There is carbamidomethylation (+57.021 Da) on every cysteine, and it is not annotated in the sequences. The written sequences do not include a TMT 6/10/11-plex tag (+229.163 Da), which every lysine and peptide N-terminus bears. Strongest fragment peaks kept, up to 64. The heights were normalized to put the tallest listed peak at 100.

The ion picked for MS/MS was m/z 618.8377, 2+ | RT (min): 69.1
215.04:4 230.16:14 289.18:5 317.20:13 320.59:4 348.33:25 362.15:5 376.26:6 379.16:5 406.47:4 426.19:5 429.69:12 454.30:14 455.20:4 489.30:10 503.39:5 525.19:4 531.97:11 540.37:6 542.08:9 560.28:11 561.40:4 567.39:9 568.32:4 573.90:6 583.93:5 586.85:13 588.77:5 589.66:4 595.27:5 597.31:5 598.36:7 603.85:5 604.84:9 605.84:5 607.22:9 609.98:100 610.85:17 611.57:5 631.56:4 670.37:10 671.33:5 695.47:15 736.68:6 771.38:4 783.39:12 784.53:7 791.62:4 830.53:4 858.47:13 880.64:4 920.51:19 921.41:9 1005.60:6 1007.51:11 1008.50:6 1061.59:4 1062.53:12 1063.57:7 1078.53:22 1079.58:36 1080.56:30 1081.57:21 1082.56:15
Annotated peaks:
y3 +FGR: 379.16
y5 +QY: 670.37
y6 +L: 783.39
y7 +H: 920.51
b1 +S: 317.20
b2 +H: 454.30
b3 +L: 567.39
b4 +Q: 695.47
b4++: 348.33
b5 +Y: 858.47
b6 +F: 1005.60
b7 +G: 1062.53
b7++: 531.97
y2-NH3: 215.04
y3-NH3: 362.15
y4-NH3: 525.19
a1: 289.18
a2: 426.19
a5: 830.53
precursor-H2O++: 609.98
b2 13C: 455.20
b3 13C: 568.32
y5 13C: 671.33
y6 13C: 784.53
y7 13C: 921.41
b7 13C: 1063.57
Best match: SHLQYFGR (prob. 99%)
Modified residues: only the fixed ones
Elemental formula: C54[13C]4H86N15[15N]O14
Mass error: -0.4 ppm
Matched intensity: 48%
Bonds covered: 7 of 7
Protein match: Integrin alpha-2 (ITGA2, P17301)
Species: Homo sapiens
Stretches of unproven order: none

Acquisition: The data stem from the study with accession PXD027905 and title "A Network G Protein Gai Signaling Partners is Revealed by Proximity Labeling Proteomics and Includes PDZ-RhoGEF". This one is from Homo sapiens. The proteins underwent trypsin digestion. MS/MS on Orbitrap Fusion, fragmentation by CID. MS2 resolution: low (0.5 m/z tolerance).